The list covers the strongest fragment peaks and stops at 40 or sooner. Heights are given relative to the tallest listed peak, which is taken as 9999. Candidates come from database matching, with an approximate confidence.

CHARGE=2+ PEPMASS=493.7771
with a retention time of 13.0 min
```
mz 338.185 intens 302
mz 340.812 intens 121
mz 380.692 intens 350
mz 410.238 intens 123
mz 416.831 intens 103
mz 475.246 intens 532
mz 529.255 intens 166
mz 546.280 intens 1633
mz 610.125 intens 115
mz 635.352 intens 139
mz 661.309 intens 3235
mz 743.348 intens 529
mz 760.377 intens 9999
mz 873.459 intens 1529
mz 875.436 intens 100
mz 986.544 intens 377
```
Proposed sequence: LIVDAHYR
Confidence in the match: confident, 99%
Mods: none | Molecular formula: C45H71N13O12 | Calculated monoisotopic mass: 985.5345 Da | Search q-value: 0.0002 | Measured neutral mass: 985.540 Da
Annotation: 338.185 is y2 | 475.246 is y3 | 546.280 is y4 | 661.309 is y5 | 760.377 is y6 | 380.692 is y6^2+ | 873.459 is y7 | 529.255 is y4-NH3 | 743.348 is y6-NH3 | 986.544 is precursor

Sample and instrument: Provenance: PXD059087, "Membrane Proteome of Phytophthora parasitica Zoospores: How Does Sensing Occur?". Sample species: Phytophthora nicotianae. Sample details: material: zoospore flagella membrane fraction; time: zoospore stage; medium: V8 liquid medium, then 2% water agar for 7 days, zoospores released in water; extract: membrane-enriched (Mem-PER), SDS-PAGE gel band in-gel tryptic digest. Digestion was done with trypsin. MS instrument: timsTOF Pro.